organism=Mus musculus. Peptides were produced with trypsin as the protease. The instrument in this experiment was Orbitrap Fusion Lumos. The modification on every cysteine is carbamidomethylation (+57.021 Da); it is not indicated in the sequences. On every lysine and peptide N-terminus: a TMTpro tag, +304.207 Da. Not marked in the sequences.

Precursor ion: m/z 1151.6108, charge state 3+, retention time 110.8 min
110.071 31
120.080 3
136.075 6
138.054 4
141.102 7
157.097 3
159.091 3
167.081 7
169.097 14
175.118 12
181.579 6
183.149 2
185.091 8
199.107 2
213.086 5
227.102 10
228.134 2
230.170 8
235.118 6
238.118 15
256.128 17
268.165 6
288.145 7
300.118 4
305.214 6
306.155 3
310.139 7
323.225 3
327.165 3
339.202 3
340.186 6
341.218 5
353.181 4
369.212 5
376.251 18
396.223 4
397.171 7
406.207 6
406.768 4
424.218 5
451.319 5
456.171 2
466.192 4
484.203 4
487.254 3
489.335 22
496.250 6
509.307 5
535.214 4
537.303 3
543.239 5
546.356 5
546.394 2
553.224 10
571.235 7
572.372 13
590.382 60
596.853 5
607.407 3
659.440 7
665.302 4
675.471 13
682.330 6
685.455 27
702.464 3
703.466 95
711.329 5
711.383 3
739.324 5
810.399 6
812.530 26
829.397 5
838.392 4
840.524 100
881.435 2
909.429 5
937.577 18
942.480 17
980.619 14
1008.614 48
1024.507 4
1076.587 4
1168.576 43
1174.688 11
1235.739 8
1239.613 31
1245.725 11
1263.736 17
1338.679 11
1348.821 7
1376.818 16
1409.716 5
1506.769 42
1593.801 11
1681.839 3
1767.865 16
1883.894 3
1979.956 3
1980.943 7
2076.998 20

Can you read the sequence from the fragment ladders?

The precursor appears at m/z 1151.6108 with charge 3+; its neutral mass is 3451.811 Da.

Starting from water plus a proton (19.018), the y series reads from the C-terminus:
y1 175.118: +156.100 = R
y ion 496.250: +321.132 = a stretch of undetermined residues
y ion 682.330: +186.080 = W
y ion 829.397: +147.067 = F
y ion 942.480: +113.083 = L/I
y ion 1168.576: +226.096 = a mass that would fit E + P
y ion 1239.613: +71.037 = A
y ion 1338.679: +99.066 = V
y ion 1409.716: +71.037 = A
y ion 1506.769: +97.053 = P
y ion 1593.801: +87.032 = S
y ion 1767.865: +174.064 = a gap consistent with S + S
y ion 1979.956: +212.091 = a mass that would fit D + P
y ion 2076.998: +97.042 = P
Intact peptide (MH+) less the final y ion: 1375.82 = a stretch of undetermined residues

b-ion series, N-terminus onward, starting at 1.007 (a proton):
b1 376.251: +375.244 = A with the terminal +304.21
b2 489.335: +113.084 = L/I
b3 590.382: +101.047 = T
b4 703.466: +113.084 = L/I
b5 840.524: +137.058 = H
b6 937.577: +97.053 = P
b7 1008.614: +71.037 = A
b ion 1263.736: +255.122 = a stretch of undetermined residues
b ion 1376.818: +113.082 = L/I

Sequence with mass gaps: ALTLHPA{255.122}LP{212.091}{174.064}SPAVA{226.096}LFW{321.132}R. Mass does not tell L from I, so L stands for either.

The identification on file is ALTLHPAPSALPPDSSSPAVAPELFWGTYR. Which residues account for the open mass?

255.122 = PSA (calculated 255.122)
212.091 = PD (calculated 212.080)
174.064 = SS (calculated 174.064)
226.096 = PE (calculated 226.095)
321.132 = GTY (calculated 321.132)
Whole peptide: calculated 3451.810 Da, measured 3451.811.

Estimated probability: 99%
Peaks accounted for:
y1	175.118
y4	496.250
y5	682.330
y6	829.397
y7	942.480
y9	1168.576
y10	1239.613
y11	1338.679
y12	1409.716
y13	1506.769
y14	1593.801
y16	1767.865
y18	1979.956
y19	2076.998
b1	376.251
b2	489.335
b3	590.382
b4	703.466
b5	840.524
b6	937.577
b7	1008.614
b9++	596.853
b10	1263.736
b11	1376.818
y5-NH3	665.302
b3-H2O	572.372
b4-H2O	685.455
b9-H2O	1174.688
b10-H2O	1245.725
a4	675.471
a5	812.530
a7	980.619
a10	1235.739
a11	1348.821
PA-CO internal	141.102
PS-CO internal	157.097
PS-H2O internal	167.081
PA internal	169.097
PS internal	185.091
PE-CO internal	199.107
PD internal	213.086
PE internal	227.102
HP internal	235.118
APS-H2O internal	238.118
APS internal	256.128
PAV internal	268.165
PDS internal	300.118
HPA internal	306.155
PPD internal	310.139
APSA internal	327.165
PAVA internal	339.202
PEL internal	340.186
PAPS internal	353.181
PSAL internal	369.212
PPDS internal	397.171
PAPSA internal	424.218
PPDSS internal	484.203
PELF internal	487.254
PAPSAL internal	537.303
PPDSSS internal	571.235
H immonium	110.071
F immonium	120.080
Y immonium	136.075
W immonium	159.091
tag ion	305.214
y18 13C	1980.943